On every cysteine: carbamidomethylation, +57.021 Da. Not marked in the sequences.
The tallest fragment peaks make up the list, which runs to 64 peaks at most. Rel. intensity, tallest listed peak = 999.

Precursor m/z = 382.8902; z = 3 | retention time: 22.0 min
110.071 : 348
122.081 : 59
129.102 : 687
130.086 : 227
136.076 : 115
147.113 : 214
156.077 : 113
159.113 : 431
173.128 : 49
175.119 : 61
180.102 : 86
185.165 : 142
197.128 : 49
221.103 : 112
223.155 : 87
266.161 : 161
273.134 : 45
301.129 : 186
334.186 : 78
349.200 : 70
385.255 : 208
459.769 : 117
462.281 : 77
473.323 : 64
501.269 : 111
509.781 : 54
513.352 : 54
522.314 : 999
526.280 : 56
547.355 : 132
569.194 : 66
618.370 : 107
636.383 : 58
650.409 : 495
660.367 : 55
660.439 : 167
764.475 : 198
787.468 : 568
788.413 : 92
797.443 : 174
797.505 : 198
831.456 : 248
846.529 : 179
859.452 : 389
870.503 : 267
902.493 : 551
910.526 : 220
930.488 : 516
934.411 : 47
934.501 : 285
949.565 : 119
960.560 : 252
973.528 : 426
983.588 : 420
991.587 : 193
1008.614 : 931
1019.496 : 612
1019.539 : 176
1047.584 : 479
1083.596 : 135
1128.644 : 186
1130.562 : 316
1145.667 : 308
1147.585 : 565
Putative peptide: VLM(ox)HKPLRH (confidence 0.99)
Formula: C51H87N17O11S
Calculated monoisotopic mass: 1145.6492 Da
Cleavages seen: 6 of 8
Species: Homo sapiens
Precursor neutral mass: 1145.649 Da
Residues whose order the peaks leave open: P6-R8
Ion assignments: 522.31 is y4 | 787.47 is y6 | 650.41 is y5 | 1047.58 is y8 | 983.59 is y8-64 | 110.07 is immonium H | 934.50 is y7 | 870.50 is y7-64 | 991.59 is b8 | 185.17 is a2 | 156.08 is y1 | 526.28 is int. LM(ox)HK

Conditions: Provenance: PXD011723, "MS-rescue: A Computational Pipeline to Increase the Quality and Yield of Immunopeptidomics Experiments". Species: Homo sapiens. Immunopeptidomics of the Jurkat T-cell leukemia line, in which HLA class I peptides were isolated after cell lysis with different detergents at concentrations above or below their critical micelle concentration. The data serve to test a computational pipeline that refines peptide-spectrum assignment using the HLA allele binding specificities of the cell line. Detergent lysis, W6/32 anti-HLA class I immunoprecipitation, acid elution, reversed-phase prefractionation pooled into two fractions (odd/even), nano-UPLC-MS/MS on Orbitrap Fusion Lumos, unspecific cleavage, label-free. No digest: the peptides were measured without adding a protease. Mass spectrometer used: Orbitrap Fusion Lumos.